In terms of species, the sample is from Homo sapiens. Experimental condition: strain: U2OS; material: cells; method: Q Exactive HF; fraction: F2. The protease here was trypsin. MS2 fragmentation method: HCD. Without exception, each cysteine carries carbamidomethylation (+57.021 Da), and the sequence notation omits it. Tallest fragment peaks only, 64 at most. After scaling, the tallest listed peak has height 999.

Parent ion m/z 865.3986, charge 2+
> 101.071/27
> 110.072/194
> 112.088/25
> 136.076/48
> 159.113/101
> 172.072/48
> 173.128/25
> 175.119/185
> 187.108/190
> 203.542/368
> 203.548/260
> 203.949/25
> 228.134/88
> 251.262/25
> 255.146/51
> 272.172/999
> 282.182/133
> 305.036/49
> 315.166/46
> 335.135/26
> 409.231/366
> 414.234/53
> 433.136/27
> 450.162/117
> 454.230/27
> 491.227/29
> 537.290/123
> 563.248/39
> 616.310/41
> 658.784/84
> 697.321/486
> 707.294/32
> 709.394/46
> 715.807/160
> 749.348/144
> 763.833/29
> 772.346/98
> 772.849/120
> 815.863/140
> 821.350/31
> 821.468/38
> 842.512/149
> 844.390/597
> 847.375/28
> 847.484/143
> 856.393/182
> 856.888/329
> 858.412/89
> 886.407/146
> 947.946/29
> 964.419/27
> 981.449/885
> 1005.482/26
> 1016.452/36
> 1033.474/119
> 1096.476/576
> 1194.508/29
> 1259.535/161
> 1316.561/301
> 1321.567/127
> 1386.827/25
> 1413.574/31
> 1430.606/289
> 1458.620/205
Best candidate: VSINGYDHFCQHPR
Confidence: confident
Runners-up: n/a
Cleavages seen: 13 of 13; Measured neutral mass: 1728.783 Da; Stretches of unproven order: none
Marked peaks: 272.17 [y2+], 981.45 [y7+], 844.39 [y6+], 1096.48 [y8+], 697.32 [y5+], 409.23 [y3+], 856.89 [parent-NH3++], 1316.56 [y10+], 1430.61 [y11+], 1458.62 [b12+], 110.07 [Imm-H], 187.11 [b2+], 175.12 [y1+], 856.39 [parent-H2O++], 1259.54 [y9+], 715.81 [y11++], 886.41 [b8+], 749.35 [b7+], 815.86 [y13++], 282.18 [b3-H2O+], 1321.57 [b11+], 537.29 [y4+], 772.85 [y12++ isotope], 1033.47 [b9+], 450.16 [NGYD internal], 159.11 [a2+], 772.35 [y12++], 858.41 [a8+], 228.13 [IN internal], 658.78 [y10++], 414.23 [b4+], 255.15 [y2-NH3+], 136.08 [Imm-Y], 172.07 [NG internal], 315.17 [SIN internal], 616.31 [b6-H2O+], 1016.45 [b9-NH3+], 707.29 [y11-NH3++], 1413.57 [y11-NH3+], 763.83 [y12-NH3++], 491.23 [y7++], 454.23 [b5-NH3+], 101.07 [Imm-Q], 964.42 [y7-NH3+], 335.14 [NGY internal], 1005.48 [a9+], 112.09 [Imm-R-NH3]